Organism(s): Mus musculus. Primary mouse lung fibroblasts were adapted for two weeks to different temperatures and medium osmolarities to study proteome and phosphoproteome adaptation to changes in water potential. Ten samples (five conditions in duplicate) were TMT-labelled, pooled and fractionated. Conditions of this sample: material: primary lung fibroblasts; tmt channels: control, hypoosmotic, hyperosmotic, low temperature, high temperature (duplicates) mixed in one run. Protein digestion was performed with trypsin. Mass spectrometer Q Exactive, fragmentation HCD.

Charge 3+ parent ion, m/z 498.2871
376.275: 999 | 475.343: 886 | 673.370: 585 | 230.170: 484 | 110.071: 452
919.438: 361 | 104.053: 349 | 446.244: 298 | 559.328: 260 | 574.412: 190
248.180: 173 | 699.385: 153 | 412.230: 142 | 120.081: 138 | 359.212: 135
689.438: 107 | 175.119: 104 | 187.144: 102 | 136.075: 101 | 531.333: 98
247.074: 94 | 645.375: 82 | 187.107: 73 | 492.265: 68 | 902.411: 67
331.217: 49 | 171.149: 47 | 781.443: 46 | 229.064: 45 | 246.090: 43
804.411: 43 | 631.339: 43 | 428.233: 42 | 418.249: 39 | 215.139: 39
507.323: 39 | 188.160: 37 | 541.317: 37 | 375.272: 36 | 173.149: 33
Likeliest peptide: [TMT6plex]-ESLNMDVVK[TMT6plex]
Reliability: firm, 99%
Theoretical neutral mass: 1491.8373 Da; Precursor mass error: +1.5 ppm; Share of listed intensity explained: 74%; Backbone bonds with an ion: 8 of 8; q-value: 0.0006; Protein match: Kinesin light chain 1 (Klc1, O88447); Organism: Mus musculus; Order not fixed by the main ion series: none
Identified fragments:
M immonium: 104.053
whole tag: 230.170
NM internal: 246.090
MD internal: 247.074
a1+: 331.217
b1+: 359.212
y1+: 376.275
a2+: 418.249
b2-H2O+: 428.233
b2+: 446.244
y2+: 475.343
a3+: 531.333
b3-H2O+: 541.317
b3+: 559.328
y3+: 574.412
a4+: 645.375
b4+: 673.370
y4+: 689.438
b5+: 804.411
b6-NH3+: 902.411
b6+: 919.438